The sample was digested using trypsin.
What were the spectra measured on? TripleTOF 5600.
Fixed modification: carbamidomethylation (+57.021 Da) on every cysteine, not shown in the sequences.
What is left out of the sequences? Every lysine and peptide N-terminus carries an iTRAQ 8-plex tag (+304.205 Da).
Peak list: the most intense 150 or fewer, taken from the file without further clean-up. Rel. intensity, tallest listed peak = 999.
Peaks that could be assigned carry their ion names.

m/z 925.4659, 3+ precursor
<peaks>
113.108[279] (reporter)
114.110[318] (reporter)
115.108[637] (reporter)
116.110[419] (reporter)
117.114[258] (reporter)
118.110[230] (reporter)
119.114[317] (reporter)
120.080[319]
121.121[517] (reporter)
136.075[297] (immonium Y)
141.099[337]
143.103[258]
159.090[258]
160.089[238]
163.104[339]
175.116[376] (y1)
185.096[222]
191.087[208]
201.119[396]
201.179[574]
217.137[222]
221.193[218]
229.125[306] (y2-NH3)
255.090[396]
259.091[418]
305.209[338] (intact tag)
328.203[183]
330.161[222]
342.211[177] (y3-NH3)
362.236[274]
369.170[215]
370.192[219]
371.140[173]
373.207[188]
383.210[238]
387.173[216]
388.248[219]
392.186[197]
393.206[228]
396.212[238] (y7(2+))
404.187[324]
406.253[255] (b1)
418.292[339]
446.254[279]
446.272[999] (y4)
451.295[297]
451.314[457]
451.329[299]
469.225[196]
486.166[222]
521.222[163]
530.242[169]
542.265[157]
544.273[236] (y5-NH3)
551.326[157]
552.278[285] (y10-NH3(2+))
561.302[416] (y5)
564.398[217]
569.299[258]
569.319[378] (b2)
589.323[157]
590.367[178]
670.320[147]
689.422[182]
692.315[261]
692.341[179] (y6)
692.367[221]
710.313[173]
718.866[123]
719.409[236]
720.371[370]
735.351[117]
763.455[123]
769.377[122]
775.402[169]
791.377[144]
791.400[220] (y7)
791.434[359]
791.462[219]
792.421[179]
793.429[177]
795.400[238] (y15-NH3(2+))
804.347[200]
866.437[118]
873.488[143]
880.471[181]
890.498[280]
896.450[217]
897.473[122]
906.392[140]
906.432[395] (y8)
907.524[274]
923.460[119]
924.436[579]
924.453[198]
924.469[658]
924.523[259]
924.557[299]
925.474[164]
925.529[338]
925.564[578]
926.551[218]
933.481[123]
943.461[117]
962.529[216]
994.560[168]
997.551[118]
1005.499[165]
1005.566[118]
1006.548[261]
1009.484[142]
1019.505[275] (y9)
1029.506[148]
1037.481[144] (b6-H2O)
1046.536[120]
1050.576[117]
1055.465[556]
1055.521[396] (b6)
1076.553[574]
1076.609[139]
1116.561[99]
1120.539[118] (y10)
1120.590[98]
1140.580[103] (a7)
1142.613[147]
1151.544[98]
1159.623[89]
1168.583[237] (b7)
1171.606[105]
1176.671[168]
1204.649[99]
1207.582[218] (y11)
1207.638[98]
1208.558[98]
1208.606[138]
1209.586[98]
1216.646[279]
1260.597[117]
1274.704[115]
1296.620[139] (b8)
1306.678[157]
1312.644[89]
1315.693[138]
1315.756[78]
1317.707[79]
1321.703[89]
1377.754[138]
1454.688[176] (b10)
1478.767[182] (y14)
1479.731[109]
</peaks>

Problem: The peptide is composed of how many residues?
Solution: Number of residues: 22.

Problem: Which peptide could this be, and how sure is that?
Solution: TYPEEMIQTGISTIDVMN[Deamidated]SIAR
How sure: confident

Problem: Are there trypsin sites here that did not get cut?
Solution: It has none.

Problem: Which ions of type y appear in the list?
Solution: y1, y4, y5, y6, y7, y8, y9, y10, y11 and y14.

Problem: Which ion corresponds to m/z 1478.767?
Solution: m/z 1478.767 represents y14, namely the last 14 residues (TGISTIDVMNSIAR), charge 1+.